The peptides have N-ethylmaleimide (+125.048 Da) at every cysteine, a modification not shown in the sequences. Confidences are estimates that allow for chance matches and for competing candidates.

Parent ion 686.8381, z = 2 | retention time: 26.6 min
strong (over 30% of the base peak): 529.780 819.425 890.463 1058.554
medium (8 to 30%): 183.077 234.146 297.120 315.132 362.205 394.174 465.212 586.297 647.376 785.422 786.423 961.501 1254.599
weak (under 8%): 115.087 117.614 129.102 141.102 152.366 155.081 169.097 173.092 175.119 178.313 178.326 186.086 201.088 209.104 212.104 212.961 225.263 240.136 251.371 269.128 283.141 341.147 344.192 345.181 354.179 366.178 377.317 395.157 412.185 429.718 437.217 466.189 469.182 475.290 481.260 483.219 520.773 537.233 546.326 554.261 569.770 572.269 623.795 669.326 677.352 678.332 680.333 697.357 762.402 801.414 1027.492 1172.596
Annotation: 234.146 (y2 +SK); 362.205 (y3 +Q); 475.290 (y4 +L); 546.326 (y5 +A); 647.376 (y6 +T); 762.402 (y7 +D); 819.425 (y8 +G); 890.463 (y9 +A); 961.501 (y10 +A); 1058.554 (y11 +P); 529.780 (y11²⁺); 1172.596 (y12 +N); 201.088 (b2 +EA); 315.132 (b3 +N); 412.185 (b4 +P); 483.219 (b5 +A); 554.261 (b6 +A); 129.102 (y1-H2O); 344.192 (y3-H2O); 345.181 (y3-NH3); 801.414 (y8-H2O); 437.217 (y9-NH3²⁺); 520.773 (y11-H2O²⁺); 183.077 (b2-H2O); 297.120 (b3-H2O); 394.174 (b4-H2O); 395.157 (b4-NH3); 465.212 (b5-H2O); 537.233 (b6-NH3); 173.092 (a2); 678.332 (precursor-NH3²⁺); 141.102 (int(PA-CO)); 169.097 (int(PA)); 212.104 (int(NP)); 240.136 (int(PAA)); 283.141 (int(ANP)); 354.179 (int(ANPA))
Best candidate: EANPAAGDTALQSK
Reliability: 99%
Share of listed intensity explained: 78%
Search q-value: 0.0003
Precursor neutral mass: 1371.662 Da

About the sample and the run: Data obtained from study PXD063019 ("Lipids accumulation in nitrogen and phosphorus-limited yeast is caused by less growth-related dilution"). Species listed for the study: Yarrowia lipolytica and Rhodotorula toruloides. Conditions of this sample: strain: IFO0880; material: cells; method: label-free data-dependent acquisition, Orbitrap Fusion Lumos. Peptides were produced with trypsin as the protease. The fragments were produced by HCD.